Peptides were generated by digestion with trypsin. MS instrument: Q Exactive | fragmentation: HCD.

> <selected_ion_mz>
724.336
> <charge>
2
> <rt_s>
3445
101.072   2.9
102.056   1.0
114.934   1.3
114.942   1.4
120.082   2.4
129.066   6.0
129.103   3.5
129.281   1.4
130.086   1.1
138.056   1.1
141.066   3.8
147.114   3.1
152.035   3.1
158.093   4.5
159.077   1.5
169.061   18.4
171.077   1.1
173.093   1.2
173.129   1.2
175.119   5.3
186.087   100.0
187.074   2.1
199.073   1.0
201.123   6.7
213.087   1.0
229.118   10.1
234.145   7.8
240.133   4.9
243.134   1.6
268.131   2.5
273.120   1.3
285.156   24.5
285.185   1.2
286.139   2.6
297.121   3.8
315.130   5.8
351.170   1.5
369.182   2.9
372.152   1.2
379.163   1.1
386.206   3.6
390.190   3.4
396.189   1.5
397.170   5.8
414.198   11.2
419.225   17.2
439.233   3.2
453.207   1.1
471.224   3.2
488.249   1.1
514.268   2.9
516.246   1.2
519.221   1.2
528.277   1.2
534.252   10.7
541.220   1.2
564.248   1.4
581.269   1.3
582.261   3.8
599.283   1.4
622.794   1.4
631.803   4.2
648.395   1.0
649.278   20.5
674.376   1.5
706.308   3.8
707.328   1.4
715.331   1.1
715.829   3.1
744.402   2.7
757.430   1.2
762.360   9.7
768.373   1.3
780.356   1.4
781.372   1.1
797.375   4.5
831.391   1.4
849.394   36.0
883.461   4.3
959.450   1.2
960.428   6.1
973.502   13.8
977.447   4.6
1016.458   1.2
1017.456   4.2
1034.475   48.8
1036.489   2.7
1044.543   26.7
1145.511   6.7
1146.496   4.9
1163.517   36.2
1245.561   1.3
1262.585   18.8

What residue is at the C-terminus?
K, lysine.

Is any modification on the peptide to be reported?
Yes, it carries deamidation on N10.

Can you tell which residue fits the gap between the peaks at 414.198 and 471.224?
Peak-to-peak difference 57.026; matches glycine (G), residue mass 57.021.

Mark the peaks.
y1 +K 147.114, y2 +S 234.145, y4 +GQ 419.225, y5 +N[+0.9840] 534.252, y6 +D 649.278, y7 +I 762.360, y8 +S 849.394, y9 +Q 977.447, y10 +G 1034.475, y11 +E 1163.517, y11++ 582.261, y12 +V 1262.585, b2 +GQ 186.087, b3 +V 285.156, b4 +E 414.198, b5 +G 471.224, b6 +Q 599.283, y1-H2O 129.103, y1-NH3 130.086, y5-H2O 516.246, y8-H2O 831.391, y9-H2O 959.450, y9-NH3 960.428, y10-H2O 1016.458, y10-NH3 1017.456, y11-H2O 1145.511, y11-NH3 1146.496, y12-NH3 1245.561, y12-H2O++ 622.794, b2-NH3 169.061, b3-NH3 268.131, b4-H2O 396.189, b4-NH3 397.170, b5-H2O 453.207, b6-H2O 581.269, a2 158.093, a4 386.206, p-H2O++ 715.331, p-NH3++ 715.829, int. EG-CO 159.077, int. SI-CO 173.129, int. EG 187.074, int. SI 201.123, int. VE 229.118, int. GQS 273.120, int. VEG 286.139, int. EGQ-H2O 297.121, int. EGQ 315.130, Imm-Q 101.072, Imm-E 102.056

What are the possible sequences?
GQVEGQSIDN[+0.9840]GQSK
Probability: 0.99
Competing matches: none